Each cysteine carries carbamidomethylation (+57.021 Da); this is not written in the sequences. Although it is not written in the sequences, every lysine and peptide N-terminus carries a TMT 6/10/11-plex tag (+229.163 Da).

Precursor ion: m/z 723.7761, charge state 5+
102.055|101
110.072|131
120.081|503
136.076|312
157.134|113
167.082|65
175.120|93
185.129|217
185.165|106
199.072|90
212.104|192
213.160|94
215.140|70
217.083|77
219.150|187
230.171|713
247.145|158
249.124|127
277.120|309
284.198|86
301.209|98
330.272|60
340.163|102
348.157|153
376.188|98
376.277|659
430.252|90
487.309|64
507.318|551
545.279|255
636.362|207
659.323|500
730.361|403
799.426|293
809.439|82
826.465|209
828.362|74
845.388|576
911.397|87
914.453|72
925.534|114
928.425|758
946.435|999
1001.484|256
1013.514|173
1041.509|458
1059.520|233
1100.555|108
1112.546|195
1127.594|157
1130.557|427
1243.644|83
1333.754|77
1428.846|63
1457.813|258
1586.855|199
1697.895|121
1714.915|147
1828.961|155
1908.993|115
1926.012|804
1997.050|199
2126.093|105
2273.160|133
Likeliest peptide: AEDNADTLALVFEAPNQEKVSDYEMK
Confidence in the match: 0.99
Modified residues: only the fixed ones
Intensity explained: 93%
Backbone bonds with an ion: 25 of 25
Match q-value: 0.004
From protein: Proliferating cell nuclear antigen (PCNA, P12004)
Measured neutral mass: 3613.844 Da
Peaks accounted for: [(376.277, "y1 +K"), (507.318, "y2 +M"), (636.362, "y3 +E"), (799.426, "y4 +Y"), (914.453, "y5 +D"), (1001.484, "y6 +S"), (1100.555, "y7 +V"), (1457.813, "y8 +K"), (1586.855, "y9 +E"), (1714.915, "y10 +Q"), (1828.961, "y11 +N"), (1926.012, "y12 +P"), (1997.050, "y13 +A"), (2126.093, "y14 +E"), (2273.160, "y15 +F"), (301.209, "b1 +A"), (430.252, "b2 +E"), (545.279, "b3 +D"), (659.323, "b4 +N"), (730.361, "b5 +A"), (845.388, "b6 +D"), (946.435, "b7 +T"), (1059.520, "b8 +L"), (1130.557, "b9 +A"), (1243.644, "b10 +L"), (1697.895, "y10-NH3"), (1908.993, "y12-NH3"), (828.362, "b6-NH3"), (928.425, "b7-H2O"), (1041.509, "b8-H2O"), (1112.546, "b9-H2O"), (157.134, "internal-LA-CO"), (185.129, "internal-LA"), (185.165, "internal-LV-CO"), (199.072, "internal-DT-H2O"), (212.104, "internal-PN"), (213.160, "internal-LV"), (215.140, "internal-TL"), (217.083, "internal-DT"), (219.150, "internal-VF-CO"), (247.145, "internal-VF"), (249.124, "internal-FE-CO"), (277.120, "internal-FE"), (284.198, "internal-ALV"), (340.163, "internal-PNQ"), (348.157, "internal-FEA"), (376.188, "internal-VFE"), (487.309, "internal-EK"), (826.465, "internal-PNQEK"), (925.534, "internal-PNQEKV"), (102.055, "imm. E"), (120.081, "imm. F"), (136.076, "imm. Y"), (230.171, "whole tag")]

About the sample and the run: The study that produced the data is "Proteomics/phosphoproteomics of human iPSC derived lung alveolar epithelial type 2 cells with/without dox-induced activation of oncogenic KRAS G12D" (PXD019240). The sample is from Homo sapiens. Experimental condition: strain: iPSC line with NKX2-1 GFP and SFTPC tdTomato reporters; material: iPSC-derived alveolar epithelial type 2 cells; genotype: doxycycline-inducible KRAS G12D in AAVS1; extract: whole proteome; tmt mix: doxycycline vs vehicle. Enzyme used for proteolysis: trypsin. The peptides were measured on Q Exactive HF-X. Processing: isotope clusters collapsed and converted to charge 1; other peaks left as measured.